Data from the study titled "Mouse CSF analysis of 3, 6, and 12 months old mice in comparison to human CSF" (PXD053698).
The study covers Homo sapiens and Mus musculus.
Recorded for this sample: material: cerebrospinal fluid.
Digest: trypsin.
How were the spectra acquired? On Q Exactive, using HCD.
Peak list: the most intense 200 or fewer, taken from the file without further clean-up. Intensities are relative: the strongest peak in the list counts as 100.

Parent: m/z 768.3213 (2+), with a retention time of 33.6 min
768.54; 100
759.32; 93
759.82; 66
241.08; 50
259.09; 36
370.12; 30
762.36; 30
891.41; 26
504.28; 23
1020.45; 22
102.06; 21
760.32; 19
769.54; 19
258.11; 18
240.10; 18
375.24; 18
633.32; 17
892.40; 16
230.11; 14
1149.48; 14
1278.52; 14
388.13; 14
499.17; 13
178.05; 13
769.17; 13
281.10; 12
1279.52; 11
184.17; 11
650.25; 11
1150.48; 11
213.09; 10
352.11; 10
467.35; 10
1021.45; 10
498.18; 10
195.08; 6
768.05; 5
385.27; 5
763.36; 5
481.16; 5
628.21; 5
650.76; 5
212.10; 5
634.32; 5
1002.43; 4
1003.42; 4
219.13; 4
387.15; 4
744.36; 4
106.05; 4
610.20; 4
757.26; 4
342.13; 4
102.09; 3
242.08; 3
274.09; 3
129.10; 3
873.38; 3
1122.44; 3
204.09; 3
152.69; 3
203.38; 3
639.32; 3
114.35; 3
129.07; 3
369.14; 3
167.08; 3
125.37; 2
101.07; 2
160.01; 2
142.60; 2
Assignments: 106.05 (y1 +S) | 219.13 (y2 +L) | 375.24 (y3 +R) | 504.28 (y4 +E) | 633.32 (y5 +E) | 762.36 (y6 +E) | 891.41 (y7 +E) | 1020.45 (y8 +E) | 1149.48 (y9 +E) | 1278.52 (y10 +E) | 258.11 (b2 +QE) | 387.15 (b3 +E) | 744.36 (y6-H2O) | 873.38 (y7-H2O) | 1002.43 (y8-H2O) | 1003.42 (y8-NH3) | 240.10 (b2-H2O) | 241.08 (b2-NH3) | 369.14 (b3-H2O) | 370.12 (b3-NH3) | 498.18 (b4-H2O) | 499.17 (b4-NH3) | 628.21 (b5-NH3) | 757.26 (b6-NH3) | 650.25 (b10-H2O 2+) | 101.07 (a1) | 230.11 (a2) | 759.32 (precursor-H2O 2+) | 259.09 (int. EE) | 388.13 (int. EEE) | 102.06 (immonium E) | 242.08 (b2-NH3 iso1) | 634.32 (y5 iso1) | 650.76 (b10-H2O 2+ iso1) | 759.82 (precursor-H2O 2+ iso1) | 760.32 (precursor-H2O 2+ iso2) | 763.36 (y6 iso1) | 1021.45 (y8 iso1) | 1150.48 (y9 iso1) | 1279.52 (y10 iso1)
Best hit: QEEEEEEEERLS (99%)
Mods: none
Elemental formula: C60H94N16O31
Theoretical neutral mass: 1534.6271 Da
Error: +0.6 ppm
Bonds covered: 10 of 11
Protein match: Chromogranin-A (Chga, P26339)
Measured neutral mass: 1534.628 Da
Peptide ends: one end was not made by the enzyme
Residues the ladder does not order: Q1-E2